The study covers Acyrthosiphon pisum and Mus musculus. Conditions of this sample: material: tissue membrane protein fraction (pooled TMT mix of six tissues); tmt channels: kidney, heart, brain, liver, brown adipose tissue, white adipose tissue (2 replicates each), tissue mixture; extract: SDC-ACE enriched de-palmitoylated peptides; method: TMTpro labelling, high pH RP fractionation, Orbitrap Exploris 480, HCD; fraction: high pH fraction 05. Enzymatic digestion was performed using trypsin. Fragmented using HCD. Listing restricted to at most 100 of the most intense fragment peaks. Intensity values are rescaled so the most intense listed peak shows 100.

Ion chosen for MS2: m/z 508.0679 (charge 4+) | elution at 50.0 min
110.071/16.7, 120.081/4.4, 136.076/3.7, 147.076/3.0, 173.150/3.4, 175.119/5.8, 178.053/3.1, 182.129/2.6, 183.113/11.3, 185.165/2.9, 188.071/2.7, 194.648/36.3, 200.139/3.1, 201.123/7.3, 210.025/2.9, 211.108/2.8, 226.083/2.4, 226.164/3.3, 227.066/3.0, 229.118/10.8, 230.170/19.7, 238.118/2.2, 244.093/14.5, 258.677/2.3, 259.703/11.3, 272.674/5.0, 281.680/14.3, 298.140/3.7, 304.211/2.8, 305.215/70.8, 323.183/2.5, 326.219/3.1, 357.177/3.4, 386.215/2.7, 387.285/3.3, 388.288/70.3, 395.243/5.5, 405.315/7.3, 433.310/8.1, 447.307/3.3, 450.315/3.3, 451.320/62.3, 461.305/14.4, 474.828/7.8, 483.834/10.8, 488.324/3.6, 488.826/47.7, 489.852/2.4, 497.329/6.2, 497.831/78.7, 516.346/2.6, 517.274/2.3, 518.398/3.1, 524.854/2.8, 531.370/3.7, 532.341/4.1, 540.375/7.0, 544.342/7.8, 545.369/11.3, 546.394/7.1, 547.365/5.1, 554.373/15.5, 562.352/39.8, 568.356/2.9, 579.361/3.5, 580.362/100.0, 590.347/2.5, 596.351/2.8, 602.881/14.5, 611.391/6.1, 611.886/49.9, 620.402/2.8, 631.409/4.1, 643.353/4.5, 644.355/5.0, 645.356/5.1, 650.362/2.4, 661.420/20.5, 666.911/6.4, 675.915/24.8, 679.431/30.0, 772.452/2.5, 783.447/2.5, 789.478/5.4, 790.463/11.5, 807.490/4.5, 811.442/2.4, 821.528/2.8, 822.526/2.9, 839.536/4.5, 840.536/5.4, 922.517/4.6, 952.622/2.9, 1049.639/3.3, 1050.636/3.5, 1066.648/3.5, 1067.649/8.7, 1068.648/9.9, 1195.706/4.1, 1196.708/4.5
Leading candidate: EK[TMTpro]K[TMTpro]LDQVEK[TMTpro], probability 95%
Modifications: a TMTpro tag on K2, a TMTpro tag on K3 and a TMTpro tag on K9 | Molecular formula: C72[13C]21H160N16[15N]6O26 | Theoretical neutral mass: 2028.2401 Da | Matched intensity: 62% | Cleavages seen: 7 of 8 | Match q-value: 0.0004
Explained peaks: internal LD-CO = 201.123, y1^2 = 226.164, internal LD = 229.118, internal DQ = 244.093, b2-H2O^2 = 272.674, b2^2 = 281.680, whole tag = 305.215, internal LDQ = 357.177, y4-H2O^2 = 395.243, y1-H2O = 433.310, y1 = 451.320, b3-H2O^2 = 488.826, b3^2 = 497.831, internal K[TMTpro]L-CO = 518.398, b2-H2O = 544.342, b4-H2O^2 = 545.369, internal K[TMTpro]L = 546.394, b4^2 = 554.373, b2 = 562.352, y2 = 580.362, b5-H2O^2 = 602.881, b5^2 = 611.886, y3-H2O = 661.420, b6-H2O^2 = 666.911, b6^2 = 675.915, y3 = 679.431, y4-H2O = 789.478, y4-NH3 = 790.463, y4 = 807.490, y5 = 922.517